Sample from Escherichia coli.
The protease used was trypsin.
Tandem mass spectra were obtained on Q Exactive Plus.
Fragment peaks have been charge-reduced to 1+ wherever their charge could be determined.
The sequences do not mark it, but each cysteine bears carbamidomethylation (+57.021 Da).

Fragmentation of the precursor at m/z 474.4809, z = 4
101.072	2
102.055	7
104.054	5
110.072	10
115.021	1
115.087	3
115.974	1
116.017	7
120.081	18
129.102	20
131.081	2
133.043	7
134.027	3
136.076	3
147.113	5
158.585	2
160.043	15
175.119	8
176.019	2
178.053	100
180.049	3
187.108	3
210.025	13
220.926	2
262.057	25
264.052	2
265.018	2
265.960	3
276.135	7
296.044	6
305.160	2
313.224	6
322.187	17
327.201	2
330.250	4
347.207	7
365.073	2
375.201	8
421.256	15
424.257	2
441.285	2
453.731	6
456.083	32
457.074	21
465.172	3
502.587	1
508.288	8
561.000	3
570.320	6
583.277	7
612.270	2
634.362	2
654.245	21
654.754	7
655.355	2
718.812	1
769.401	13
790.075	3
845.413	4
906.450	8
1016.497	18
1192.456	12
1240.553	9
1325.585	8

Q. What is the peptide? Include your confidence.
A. KALQECMQHNFSVFR - very strong

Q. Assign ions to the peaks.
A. [(175.119, "y1"), (322.187, "y2"), (421.256, "y3"), (508.288, "y4"), (655.355, "y5"), (769.401, "y6"), (906.450, "y7"), (453.731, "y7^2+"), (583.277, "y9^2+"), (1325.585, "y10"), (313.224, "b3"), (441.285, "b4"), (570.320, "b5"), (1240.553, "b10"), (305.160, "y2-NH3"), (1016.497, "y8-H2O"), (718.812, "y11-H2O^2+"), (424.257, "b4-NH3"), (612.270, "b10-NH3^2+"), (101.072, "immonium Q"), (102.055, "immonium E"), (104.054, "immonium M"), (110.072, "immonium H"), (120.081, "immonium F"), (133.043, "immonium C(cam)")]